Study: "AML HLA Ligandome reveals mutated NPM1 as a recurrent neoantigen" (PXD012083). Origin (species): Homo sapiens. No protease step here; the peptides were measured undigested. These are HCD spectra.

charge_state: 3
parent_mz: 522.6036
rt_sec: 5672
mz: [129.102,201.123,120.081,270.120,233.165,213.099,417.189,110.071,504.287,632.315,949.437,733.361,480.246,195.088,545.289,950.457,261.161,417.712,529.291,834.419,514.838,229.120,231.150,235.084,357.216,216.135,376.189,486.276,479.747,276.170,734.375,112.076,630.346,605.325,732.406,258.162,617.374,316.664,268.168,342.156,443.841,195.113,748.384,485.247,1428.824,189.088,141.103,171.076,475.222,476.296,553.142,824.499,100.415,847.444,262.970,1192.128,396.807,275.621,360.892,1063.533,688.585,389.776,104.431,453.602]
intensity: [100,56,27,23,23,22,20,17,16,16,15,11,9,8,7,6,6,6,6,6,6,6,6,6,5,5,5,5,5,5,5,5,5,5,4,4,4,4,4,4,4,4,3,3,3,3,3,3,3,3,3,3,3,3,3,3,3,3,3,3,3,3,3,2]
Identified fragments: 110.07 -> H immonium | 120.08 -> F immonium | 171.08 -> internal TS-H2O | 189.09 -> internal TS | 195.09 -> y_2-H2O | 201.12 -> a_2 | 213.10 -> y_2 | 216.14 -> internal SK | 229.12 -> b_2 | 233.17 -> internal FI-CO | 261.16 -> internal FI | 270.12 -> y_3 | 316.66 -> y_6^2 | 342.16 -> internal FGH | 357.22 -> b_3 | 376.19 -> internal FID | 417.19 -> y_4 | 417.71 -> y_8^2 | 475.22 -> y_9^2 | 486.28 -> b_4-H2O | 504.29 -> b_4 | 545.29 -> y_5 | 617.37 -> b_5 | 632.32 -> y_6 | 732.41 -> b_6 | 733.36 -> y_7 | 834.42 -> y_8 | 949.44 -> y_9
Proposed peptides:
  DLKFIDTTSKFGHG [near certain]
Modified residues: none
Monoisotopic mass: 1564.7886 Da
Protein: Large ribosomal subunit protein uL3 (RPL3, P39023)
Protein's organism: Homo sapiens